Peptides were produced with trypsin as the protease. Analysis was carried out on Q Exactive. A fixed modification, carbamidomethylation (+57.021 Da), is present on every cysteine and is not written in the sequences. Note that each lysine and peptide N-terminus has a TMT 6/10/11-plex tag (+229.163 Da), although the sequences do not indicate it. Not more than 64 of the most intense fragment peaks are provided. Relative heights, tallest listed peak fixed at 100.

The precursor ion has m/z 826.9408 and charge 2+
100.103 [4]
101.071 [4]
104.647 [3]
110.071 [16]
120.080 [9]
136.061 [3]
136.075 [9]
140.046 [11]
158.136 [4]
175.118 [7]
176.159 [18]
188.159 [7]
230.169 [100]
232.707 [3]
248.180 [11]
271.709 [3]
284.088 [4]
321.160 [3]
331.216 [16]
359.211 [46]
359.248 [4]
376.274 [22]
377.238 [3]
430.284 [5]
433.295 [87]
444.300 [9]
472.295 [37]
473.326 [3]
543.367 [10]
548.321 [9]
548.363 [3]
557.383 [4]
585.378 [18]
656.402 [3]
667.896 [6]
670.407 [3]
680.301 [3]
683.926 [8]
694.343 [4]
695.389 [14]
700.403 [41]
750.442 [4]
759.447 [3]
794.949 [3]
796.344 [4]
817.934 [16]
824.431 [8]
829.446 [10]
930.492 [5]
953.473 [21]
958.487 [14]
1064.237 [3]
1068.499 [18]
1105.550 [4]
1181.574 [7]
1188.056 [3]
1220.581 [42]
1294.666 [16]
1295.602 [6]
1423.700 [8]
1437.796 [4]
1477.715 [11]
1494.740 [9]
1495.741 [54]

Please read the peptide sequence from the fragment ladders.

The precursor at m/z 826.9408, charge 2+, has a neutral mass of 1651.867 Da.

y series, reading in from the C-terminus, initial value water plus a proton (19.018):
y1 376.274: +357.256 = K(+229.16)
y2 433.295: +57.021 = G
y3 548.321: +115.026 = D
y4 695.389: +147.068 = F
y5 824.431: +129.042 = E
y6 953.473: +129.042 = E
y7 1068.499: +115.026 = D
y8 1181.574: +113.075 = L/I
y9 1294.666: +113.092 = L/I
Gap between the last y ion and the whole peptide (MH+): 358.21 = E with the terminal +229.16

b ladder as read from the N-terminus, with a proton (1.007) as the base:
b1 359.211: +358.204 = E with the terminal +229.16
b2 472.295: +113.084 = L/I
b3 585.378: +113.083 = L/I
b4 700.403: +115.025 = D
b5 829.446: +129.043 = E
b6 958.487: +129.041 = E
b7 1105.550: +147.063 = F
b8 1220.581: +115.031 = D
From the last b ion up to MH+ less water: 414.28 = a gap (could be G + K(+229.16), in either order)

Matched peptide: ELLDEEFDGK. Calculated mass: 1651.871 Da. The masses do not tell L from I, so that choice is not read from the ladders.

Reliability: 99%
Peak annotations: 376.274: y1; 433.295: y2; 548.321: y3; 695.389: y4; 824.431: y5; 953.473: y6; 1068.499: y7; 1181.574: y8; 1294.666: y9; 359.211: b1; 472.295: b2; 585.378: b3; 700.403: b4; 829.446: b5; 958.487: b6; 1105.550: b7; 1220.581: b8; 359.248: y1-NH3; 331.216: a1; 444.300: a2; 557.383: a3; 930.492: a6; 817.934: precursor-H2O++; 120.080: immonium F; 230.169: intact tag